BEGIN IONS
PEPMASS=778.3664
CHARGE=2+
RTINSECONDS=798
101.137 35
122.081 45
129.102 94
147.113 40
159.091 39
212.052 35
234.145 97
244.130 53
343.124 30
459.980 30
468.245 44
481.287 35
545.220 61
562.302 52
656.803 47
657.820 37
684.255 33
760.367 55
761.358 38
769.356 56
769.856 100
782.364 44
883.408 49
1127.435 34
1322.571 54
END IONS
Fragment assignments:
* 129.102 = y1-H2O
* 147.113 = y1
* 234.145 = y2
* 244.130 = b2
* 468.245 = y4
* 545.220 = b5
* 656.803 = y12(2+)
* 769.356 = parent-H2O(2+)
* 769.856 = parent-NH3(2+)
* 782.364 = y7
* 883.408 = y8
* 1322.571 = b12
Rank 1: KDDADKTAQDAYSK
Confidence: 99%
Modifications: none; Molecular formula: C64H102N18O27; Monoisotopic mass: 1554.7162 Da; Mass error: +1.3 ppm; Backbone bonds with an ion: 7 of 13; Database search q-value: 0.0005

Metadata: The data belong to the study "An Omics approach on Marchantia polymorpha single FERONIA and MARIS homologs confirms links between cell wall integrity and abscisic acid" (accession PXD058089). Organism of origin: Marchantia polymorpha. Protease for the digest: trypsin. Acquisition details: instrument Q Exactive Plus, fragmentation HCD.